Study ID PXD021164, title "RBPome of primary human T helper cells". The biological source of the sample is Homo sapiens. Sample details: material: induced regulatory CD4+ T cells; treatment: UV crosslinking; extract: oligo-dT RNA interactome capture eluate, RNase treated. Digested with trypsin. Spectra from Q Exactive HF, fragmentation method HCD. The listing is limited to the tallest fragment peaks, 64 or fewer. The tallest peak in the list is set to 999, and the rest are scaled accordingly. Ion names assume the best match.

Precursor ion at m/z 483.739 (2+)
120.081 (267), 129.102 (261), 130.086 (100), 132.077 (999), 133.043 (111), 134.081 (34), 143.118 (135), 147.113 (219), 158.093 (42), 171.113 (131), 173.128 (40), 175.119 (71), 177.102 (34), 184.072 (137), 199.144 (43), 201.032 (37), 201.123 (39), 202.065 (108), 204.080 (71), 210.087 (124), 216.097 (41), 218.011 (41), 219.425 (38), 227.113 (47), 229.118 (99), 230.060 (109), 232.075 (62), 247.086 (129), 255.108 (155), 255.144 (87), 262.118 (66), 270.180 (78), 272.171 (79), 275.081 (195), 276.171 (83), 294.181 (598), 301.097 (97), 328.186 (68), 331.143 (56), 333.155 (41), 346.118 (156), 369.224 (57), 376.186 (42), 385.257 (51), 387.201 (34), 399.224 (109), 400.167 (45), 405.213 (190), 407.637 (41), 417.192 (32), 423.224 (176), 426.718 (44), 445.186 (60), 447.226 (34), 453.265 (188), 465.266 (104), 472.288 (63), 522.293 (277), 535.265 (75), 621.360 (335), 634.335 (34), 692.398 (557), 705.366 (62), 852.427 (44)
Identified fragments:
* 120.081 = Imm-F
* 129.102 = y1-H2O
* 130.086 = y1-NH3
* 133.043 = Imm-C(cam)
* 143.118 = int(AV-CO)
* 147.113 = y1
* 171.113 = int(AV)
* 199.144 = int(VV)
* 201.123 = int(VE-CO)
* 204.080 = int(C(+57.02)A-CO)
* 229.118 = int(VE)
* 232.075 = int(C(+57.02)A)
* 247.086 = a2
* 270.180 = int(AVV)
* 275.081 = b2
* 276.171 = y2-H2O
* 294.181 = y2
* 328.186 = int(VVE)
* 331.143 = int(C(+57.02)AV)
* 346.118 = b3
* 376.186 = int(VEF)
* 399.224 = int(AVVE)
* 405.213 = y3-H2O
* 417.192 = a4
* 423.224 = y3
* 426.718 = y7^2+
* 445.186 = b4
* 522.293 = y4
* 621.360 = y5
* 692.398 = y6
* 852.427 = y7
Putative peptide: (+57.02)-GC(+57.02)AVVEFK
Reliability: 90%
Share of listed intensity explained: 60%
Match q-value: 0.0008
Order not shown by the fragments: none